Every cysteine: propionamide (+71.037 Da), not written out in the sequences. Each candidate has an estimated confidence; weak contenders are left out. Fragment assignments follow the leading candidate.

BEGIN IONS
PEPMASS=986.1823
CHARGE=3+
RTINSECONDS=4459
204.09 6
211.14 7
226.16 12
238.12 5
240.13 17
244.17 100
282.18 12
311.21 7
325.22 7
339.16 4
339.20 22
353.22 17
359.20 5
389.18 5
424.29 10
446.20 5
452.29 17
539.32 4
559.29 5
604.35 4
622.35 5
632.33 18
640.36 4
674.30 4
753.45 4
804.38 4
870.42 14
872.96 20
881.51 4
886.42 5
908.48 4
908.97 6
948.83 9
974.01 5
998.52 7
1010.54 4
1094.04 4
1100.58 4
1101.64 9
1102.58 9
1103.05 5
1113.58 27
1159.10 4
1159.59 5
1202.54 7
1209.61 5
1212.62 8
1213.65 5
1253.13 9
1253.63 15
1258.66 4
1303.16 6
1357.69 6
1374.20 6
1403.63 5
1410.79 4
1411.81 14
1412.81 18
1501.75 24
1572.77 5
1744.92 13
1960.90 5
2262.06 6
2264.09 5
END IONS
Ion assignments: y2 +PK 244.17; y3 +D 359.20; y6 +SSV 632.33; y8 +GD 804.38; y11 +PVI 1113.58; y17 1744.92; y17 2+ 872.96; y18 2+ +A 908.48; y19 2+ +M 974.01; y22 2+ +LQE 1159.10; y23 2+ +T 1209.61; y24 2+ +S 1253.13; b2 +LP 211.14; b3 +A 282.18; b4 +A 353.22; b5 +V 452.29; b6 +S 539.32; b7 +T 640.36; b8 +L 753.45; b9 +Q 881.51; b10 +E 1010.54; b12 +MA 1212.62; y2-H2O 226.16; y10-H2O 998.52; y21-NH3 2+ 1094.04; b7-H2O 622.35; a4 325.22; a5 424.29; int. PAA 240.13; int. PAAV 339.20; y24 2+ isotope 1253.63
Candidate: LPAAVSTLQEMAPGTTFKPVIGDSSVDPK 99%
Modifications: none
Formula: C131H214N32O43S
Explained intensity: 63%
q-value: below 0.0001
Species: Bos taurus
Stretches of unproven order: L1-P2, P13-K18, P19-I21, G22-D23, S24-V26, P28-K29

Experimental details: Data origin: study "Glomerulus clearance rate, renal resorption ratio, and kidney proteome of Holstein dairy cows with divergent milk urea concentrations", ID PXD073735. Source organism: Bos taurus. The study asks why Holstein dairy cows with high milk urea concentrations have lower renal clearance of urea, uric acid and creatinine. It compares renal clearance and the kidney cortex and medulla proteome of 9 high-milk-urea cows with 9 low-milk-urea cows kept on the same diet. Sample conditions: strain: German Holstein; material: kidney cortex and medulla; medium: total mixed ration, 15% crude protein. Digestion: trypsin. These spectra were measured on Q Exactive HF.